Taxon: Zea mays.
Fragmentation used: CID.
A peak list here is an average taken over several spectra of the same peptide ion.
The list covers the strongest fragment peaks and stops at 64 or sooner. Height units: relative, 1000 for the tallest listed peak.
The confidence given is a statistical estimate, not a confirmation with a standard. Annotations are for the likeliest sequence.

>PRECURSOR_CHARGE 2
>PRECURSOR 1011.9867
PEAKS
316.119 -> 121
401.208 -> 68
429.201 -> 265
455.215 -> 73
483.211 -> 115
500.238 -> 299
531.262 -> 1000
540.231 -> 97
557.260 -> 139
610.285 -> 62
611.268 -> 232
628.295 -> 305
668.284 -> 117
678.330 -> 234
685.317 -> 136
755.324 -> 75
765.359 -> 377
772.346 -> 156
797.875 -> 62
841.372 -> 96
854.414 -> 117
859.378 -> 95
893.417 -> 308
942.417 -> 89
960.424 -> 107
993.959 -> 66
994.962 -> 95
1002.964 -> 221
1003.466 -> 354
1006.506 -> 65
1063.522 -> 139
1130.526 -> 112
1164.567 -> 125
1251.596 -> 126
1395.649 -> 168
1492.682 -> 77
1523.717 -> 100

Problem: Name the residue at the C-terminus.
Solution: R (arginine).

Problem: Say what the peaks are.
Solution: 531.26 y(4); 678.33 y(5); 765.36 y(6); 893.42 y(7); 1006.51 y(8); 1063.52 y(9); 1164.57 y(10); 1251.60 y(11); 1395.65 y(13); 1523.72 y(15); 797.88 y(16)^2; 854.41 y(17)^2; 316.12 b(3); 429.20 b(4); 500.24 b(5); 557.26 b(6); 628.30 b(7); 685.32 b(8); 772.35 b(9); 859.38 b(10); 960.42 b(11); 1130.53 b(13); 1492.68 b(16); 483.21 b(5)-NH3; 540.23 b(6)-NH3; 610.29 b(7)-H2O; 611.27 b(7)-NH3; 668.28 b(8)-NH3; 755.32 b(9)-NH3; 841.37 b(10)-H2O; 942.42 b(11)-H2O; 401.21 a(4); 1002.96 precursor-H2O^2; 1003.47 precursor-NH3^2

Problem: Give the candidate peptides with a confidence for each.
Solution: NSNLAGAGSSTGIQSFPC[Carbamidomethyl]VR
Assignment confidence: 99%

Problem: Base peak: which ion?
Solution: The peak at m/z 531.262 belongs to y(4), i.e. the last 4 residues (PCVR), charge 1+.

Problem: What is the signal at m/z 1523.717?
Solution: m/z 1523.717 = y(15); the last 15 residues (GAGSSTGIQSFPCVR), charge 1+.